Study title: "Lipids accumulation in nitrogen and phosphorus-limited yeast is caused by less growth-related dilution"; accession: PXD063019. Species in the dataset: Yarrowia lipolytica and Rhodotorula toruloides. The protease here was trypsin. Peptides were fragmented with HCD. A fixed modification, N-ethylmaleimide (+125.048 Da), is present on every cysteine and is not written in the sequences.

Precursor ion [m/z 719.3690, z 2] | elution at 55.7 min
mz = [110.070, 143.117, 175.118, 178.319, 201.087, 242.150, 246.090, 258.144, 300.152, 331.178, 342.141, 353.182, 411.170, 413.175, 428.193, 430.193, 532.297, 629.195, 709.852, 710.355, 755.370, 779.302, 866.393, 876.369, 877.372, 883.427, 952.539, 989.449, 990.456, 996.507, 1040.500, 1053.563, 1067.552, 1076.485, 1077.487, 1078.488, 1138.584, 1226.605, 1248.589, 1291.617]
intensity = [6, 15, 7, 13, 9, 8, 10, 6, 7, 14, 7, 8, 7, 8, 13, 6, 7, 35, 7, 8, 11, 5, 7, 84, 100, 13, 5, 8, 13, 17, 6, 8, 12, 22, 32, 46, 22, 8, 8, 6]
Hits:
* EAVAALQTLQAHAD, probability 0.99
Modifications: none
Molecular formula: C61H100N18O22
Precursor mass error: -1.7 ppm
Bond coverage: 8 of 13
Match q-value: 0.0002
Neutral mass: 1436.723 Da
Cleavage: one end was not made by the enzyme
Order taken from the database: E1-A2, T8-Q10, H12-D14
Annotated peaks:
imm. H 110.070
b2 201.087
internal-AVA 242.150
b3 300.152
y3 342.141
b4-H2O 353.182
y4 413.175
prec-H2O++ 710.355
y7 755.370
y8-NH3 866.393
y8 883.427
y9 996.507
y10 1067.552
y11 1138.584